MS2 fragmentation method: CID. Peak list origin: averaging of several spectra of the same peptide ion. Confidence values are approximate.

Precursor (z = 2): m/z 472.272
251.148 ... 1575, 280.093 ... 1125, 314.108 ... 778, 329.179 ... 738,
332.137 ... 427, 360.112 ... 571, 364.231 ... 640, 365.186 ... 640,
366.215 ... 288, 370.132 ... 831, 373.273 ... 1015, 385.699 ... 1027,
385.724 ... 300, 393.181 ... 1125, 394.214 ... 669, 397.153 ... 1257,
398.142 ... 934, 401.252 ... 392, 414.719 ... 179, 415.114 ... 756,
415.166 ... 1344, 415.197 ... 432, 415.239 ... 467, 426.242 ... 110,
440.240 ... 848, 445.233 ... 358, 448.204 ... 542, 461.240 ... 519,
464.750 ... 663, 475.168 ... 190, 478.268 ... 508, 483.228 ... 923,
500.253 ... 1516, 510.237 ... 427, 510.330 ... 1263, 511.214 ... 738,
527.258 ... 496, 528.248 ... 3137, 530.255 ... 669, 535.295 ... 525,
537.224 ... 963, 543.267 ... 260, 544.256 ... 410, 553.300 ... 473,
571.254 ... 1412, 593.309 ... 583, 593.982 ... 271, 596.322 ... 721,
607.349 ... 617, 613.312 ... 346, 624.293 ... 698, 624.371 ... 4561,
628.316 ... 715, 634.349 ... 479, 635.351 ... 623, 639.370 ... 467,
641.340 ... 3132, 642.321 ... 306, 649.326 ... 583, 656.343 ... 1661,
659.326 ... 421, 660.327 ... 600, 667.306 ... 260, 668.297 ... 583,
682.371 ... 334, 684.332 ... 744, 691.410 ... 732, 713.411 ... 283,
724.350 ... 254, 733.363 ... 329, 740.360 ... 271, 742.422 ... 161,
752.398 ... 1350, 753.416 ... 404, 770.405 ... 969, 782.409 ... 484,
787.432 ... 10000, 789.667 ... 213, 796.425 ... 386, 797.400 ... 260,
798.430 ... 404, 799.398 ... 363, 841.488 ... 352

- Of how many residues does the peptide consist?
  Peptide length = 8 residues.

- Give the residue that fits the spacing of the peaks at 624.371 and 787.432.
  They sit 163.061 apart, and that matches tyrosine (Y) (residue mass 163.063).

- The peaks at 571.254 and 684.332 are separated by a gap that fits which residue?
  Observed 113.078, residue mass 113.084, matched to leucine or isoleucine (L/I).

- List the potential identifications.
  * GVYNHLLK | 0.99

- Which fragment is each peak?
  internal HLL at 364.231, internal NHL at 365.186, y3 at 373.273, y6-NH3^2 at 385.699, y6^2 at 394.214, internal YNH at 415.166, internal NHLL at 478.268, y4 at 510.330, internal YNHL at 528.248, b5 at 571.254, y5-NH3 at 607.349, y5 at 624.371, a6 at 656.343, b6-NH3 at 667.306, b6 at 684.332, y6-NH3 at 770.405, y6 at 787.432